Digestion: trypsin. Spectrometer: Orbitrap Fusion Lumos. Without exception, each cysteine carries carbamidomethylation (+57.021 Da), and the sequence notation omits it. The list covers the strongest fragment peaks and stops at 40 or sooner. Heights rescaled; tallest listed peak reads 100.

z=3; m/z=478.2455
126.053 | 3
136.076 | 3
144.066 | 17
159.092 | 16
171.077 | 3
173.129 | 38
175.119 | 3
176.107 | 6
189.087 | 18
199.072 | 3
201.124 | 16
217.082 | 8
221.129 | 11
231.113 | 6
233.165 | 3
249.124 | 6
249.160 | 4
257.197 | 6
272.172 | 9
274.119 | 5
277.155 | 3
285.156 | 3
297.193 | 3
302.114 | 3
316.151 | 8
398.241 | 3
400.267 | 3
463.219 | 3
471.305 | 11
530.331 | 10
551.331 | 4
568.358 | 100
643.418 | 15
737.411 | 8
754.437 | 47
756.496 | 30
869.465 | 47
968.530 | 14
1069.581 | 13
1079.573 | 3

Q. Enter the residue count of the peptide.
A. The peptide is 12 residues long.

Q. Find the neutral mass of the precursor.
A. That works out to 1431.715 Da: (m/z − 1.00728) × 3.

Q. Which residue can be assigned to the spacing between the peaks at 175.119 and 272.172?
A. The gap is 97.053, which matches proline (P), residue mass 97.053.

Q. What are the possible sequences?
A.
  DTFTVDWPAKPR - 99%

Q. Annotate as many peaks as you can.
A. 568.358: y5, 869.465: y7, 754.437: y6, 173.129: internal TV-CO, 189.087: a2, 159.092: imm. W, 201.124: internal TV, 968.530: y8, 1069.581: y9, 471.305: y4, 221.129: internal TF-CO, 272.172: y2, 316.151: internal TVD, 737.411: y6-NH3, 217.082: b2, 249.124: internal TF, 231.113: internal TF-H2O, 274.119: internal DW-CO, 551.331: y5-NH3, 400.267: y3, 302.114: internal DW, 463.219: internal FTVD, 297.193: internal PAK, 175.119: y1, 199.072: b2-H2O

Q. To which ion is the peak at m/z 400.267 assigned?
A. The peak at m/z 400.267 is assigned to y3, which represents the last 3 residues (KPR), charge 1+.

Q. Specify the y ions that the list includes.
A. y1, y2, y3, y4, y5, y6, y7, y8 and y9.

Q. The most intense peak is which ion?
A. m/z 568.358 is assigned as y5, that is, the last 5 residues (PAKPR), charge 1+.

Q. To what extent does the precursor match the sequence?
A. The mass error is 0.0 ppm, as the calculated m/z is 478.2455.